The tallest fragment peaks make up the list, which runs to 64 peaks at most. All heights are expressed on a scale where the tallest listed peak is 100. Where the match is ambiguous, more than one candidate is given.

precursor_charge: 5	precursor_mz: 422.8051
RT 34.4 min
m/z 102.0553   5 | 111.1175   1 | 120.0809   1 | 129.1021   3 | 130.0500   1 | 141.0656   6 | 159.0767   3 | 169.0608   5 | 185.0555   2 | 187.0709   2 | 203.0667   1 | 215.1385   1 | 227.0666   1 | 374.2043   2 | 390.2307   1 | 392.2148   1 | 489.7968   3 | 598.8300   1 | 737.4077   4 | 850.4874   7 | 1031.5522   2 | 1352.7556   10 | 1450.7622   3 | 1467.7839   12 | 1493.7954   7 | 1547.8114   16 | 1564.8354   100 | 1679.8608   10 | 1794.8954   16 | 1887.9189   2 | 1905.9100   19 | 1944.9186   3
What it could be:
* EGEDDPDRSMKLSFRTRA, probability 99%
Mass error: -0.9 ppm
Bond coverage: 10 of 17
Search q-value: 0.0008
Organism: Mus musculus
Observed mass: 2108.989 Da
Residues the ladder does not order: E1-G2, S9-M10, S13-A18
Peak annotations: 1564.8354 (y(13)); 1905.9100 (y(16)-H2O); 1547.8114 (y(13)-NH3); 1794.8954 (y(15)); 1467.7839 (y(12)); 1352.7556 (y(11)); 1679.8608 (y(14)); 850.4874 (y(7)); 102.0553 (a(1)); 169.0608 (b(2)-H2O); 737.4077 (y(6)); 1450.7622 (y(12)-NH3); 159.0767 (a(2)); 489.7968 (y(8)(2+)); 187.0709 (b(2)); 598.8300 (y(10)(2+)); 120.0809 (imm. F)

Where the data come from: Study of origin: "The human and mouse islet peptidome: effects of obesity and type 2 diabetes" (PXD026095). Organisms in this study: Homo sapiens and Mus musculus. No digest: the peptides were measured without adding a protease. Acquisition instrument: Q Exactive.